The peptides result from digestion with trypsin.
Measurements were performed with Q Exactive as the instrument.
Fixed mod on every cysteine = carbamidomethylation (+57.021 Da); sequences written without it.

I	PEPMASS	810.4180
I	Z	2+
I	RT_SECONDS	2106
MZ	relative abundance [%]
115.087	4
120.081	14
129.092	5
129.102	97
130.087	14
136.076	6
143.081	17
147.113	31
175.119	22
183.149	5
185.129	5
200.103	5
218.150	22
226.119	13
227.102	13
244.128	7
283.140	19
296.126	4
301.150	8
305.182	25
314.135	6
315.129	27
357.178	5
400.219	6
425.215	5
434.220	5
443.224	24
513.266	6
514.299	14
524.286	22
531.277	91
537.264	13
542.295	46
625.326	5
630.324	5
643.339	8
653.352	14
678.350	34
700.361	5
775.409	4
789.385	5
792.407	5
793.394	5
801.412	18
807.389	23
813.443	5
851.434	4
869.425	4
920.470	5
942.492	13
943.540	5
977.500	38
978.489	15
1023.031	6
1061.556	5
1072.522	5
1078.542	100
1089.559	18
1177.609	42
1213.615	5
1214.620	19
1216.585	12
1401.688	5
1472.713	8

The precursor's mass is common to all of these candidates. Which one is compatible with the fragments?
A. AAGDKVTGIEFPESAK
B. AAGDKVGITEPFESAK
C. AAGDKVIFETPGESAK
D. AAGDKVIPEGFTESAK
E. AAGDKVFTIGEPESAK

A; AAGDKVTGIEFPESAK. b and y ions with a match: 22 for A, 16 for B, 12 for C, 12 for D and 14 for E.

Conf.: 99%
Fragment ions: 1078.542 y10 | 129.102 y1-H2O | 531.277 y5 | 542.295 b6 | 1177.609 y11 | 977.500 y9 | 678.350 y6 | 147.113 y1 | 315.129 b4 | 305.182 y3 | 443.224 b5 | 807.389 y7 | 524.286 b6-H2O | 218.150 y2 | 801.412 precursor-H2O++ | 1089.559 b11 | 143.081 b2 | 130.087 y1-NH3 | 514.299 a6 | 653.352 y12++ | 120.081 immonium F | 227.102 int(PE) | 942.492 b10 | 643.339 b7 | 301.150 int(GDK) | 244.128 int(DK) | 400.219 int(GDKV) | 314.135 int(PES) | 513.266 y5-H2O | 700.361 b8 | 434.220 y4 | 200.103 b3 | 813.443 b9 | 789.385 y7-H2O | 1072.522 b11-NH3 | 1061.556 a11 | 625.326 b7-H2O | 425.215 b5-H2O | 920.470 y8 | 115.087 a2 | 296.126 int(PES-H2O)